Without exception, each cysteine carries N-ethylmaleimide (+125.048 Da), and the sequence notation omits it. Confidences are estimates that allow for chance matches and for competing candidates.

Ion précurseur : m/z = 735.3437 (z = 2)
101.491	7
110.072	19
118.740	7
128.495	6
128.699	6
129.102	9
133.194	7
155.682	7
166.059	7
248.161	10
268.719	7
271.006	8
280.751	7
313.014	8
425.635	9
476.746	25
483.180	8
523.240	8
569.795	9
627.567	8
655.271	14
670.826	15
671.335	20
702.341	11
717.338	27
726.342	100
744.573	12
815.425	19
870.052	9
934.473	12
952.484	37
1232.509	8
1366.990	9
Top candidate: ESDSVHIETSHTK
Estimated confidence: 0.99
Modified residues: none
Formula: C60H96N18O25
Monoisotopic mass: 1468.6794 Da
Intensity explained: 59%
Bonds covered: 6 of 12
Neutral mass: 1468.673 Da
Stretches of unproven order: S2-D3, S4-V5, E8-H11, T12-K13
Assigned peaks: 248.161 = y2; 702.341 = y6; 815.425 = y7; 952.484 = y8; 476.746 = y8++; 569.795 = y10++; 670.826 = y12++; 655.271 = b6; 129.102 = y1-H2O; 934.473 = y8-H2O; 726.342 = parent-H2O++; 110.072 = imm. H

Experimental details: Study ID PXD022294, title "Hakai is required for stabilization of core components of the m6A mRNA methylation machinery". Sample from Drosophila melanogaster. The sample: strain: S2R+; material: cells; genotype: control knockdown (lacZ dsRNA). Proteins were proteolysed with trypsin. Note that the data were acquired on Q Exactive Plus with HCD fragmentation.